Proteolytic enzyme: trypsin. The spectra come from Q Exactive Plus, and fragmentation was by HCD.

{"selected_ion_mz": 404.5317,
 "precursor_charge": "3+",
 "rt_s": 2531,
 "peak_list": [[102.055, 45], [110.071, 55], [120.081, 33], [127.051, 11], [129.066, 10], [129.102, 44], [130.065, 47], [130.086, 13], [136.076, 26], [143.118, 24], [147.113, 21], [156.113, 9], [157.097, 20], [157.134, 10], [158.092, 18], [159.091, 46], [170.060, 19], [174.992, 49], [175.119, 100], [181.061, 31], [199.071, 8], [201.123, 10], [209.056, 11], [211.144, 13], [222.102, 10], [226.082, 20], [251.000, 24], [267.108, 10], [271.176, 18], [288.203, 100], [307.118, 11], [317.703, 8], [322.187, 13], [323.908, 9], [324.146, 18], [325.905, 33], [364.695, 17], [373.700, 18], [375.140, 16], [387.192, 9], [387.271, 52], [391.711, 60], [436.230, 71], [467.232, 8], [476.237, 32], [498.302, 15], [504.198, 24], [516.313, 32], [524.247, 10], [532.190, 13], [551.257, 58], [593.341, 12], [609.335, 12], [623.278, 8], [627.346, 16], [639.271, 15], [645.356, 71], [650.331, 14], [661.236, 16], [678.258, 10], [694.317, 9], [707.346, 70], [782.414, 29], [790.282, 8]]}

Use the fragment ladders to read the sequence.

The precursor is at m/z 404.5317, its charge is 3+, and its neutral mass is 1210.573 Da.

The y-ion series, read from the C-terminus, with a start of 19.018 (water plus a proton):
y1 175.119: +156.101 = R
y2 288.203: +113.084 = L/I
y3 387.271: +99.068 = V
y4 516.313: +129.042 = E
y5 645.356: +129.043 = E
y6 782.414: +137.058 = H
MH+ exceeds the last y ion by 429.17, corresponding to a gap of unknown composition

Combined: <429.17>HEEVLR. These steps give only the mass of each gap. L is written for L/I.

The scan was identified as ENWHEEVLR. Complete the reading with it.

429.17 Da is ENW, whose residues add up to 429.165.
Its calculated mass is 1210.573 Da, and the precursor gives 1210.573.

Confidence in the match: firm
Peak identities: 175.119 [y1], 288.203 [y2], 645.356 [y5], 391.711 [y6^2], 110.071 [immonium H], 387.271 [y3], 159.091 [immonium W], 102.055 [a1], 476.237 [y7-17^2], 516.313 [y4], 782.414 [y6], 226.082 [b2-18], 324.146 [int(WH)], 271.176 [y2-17], 158.092 [y1-17], 627.346 [y5-18], 498.302 [y4-18], 678.258 [b5-18], 267.108 [int(HE)]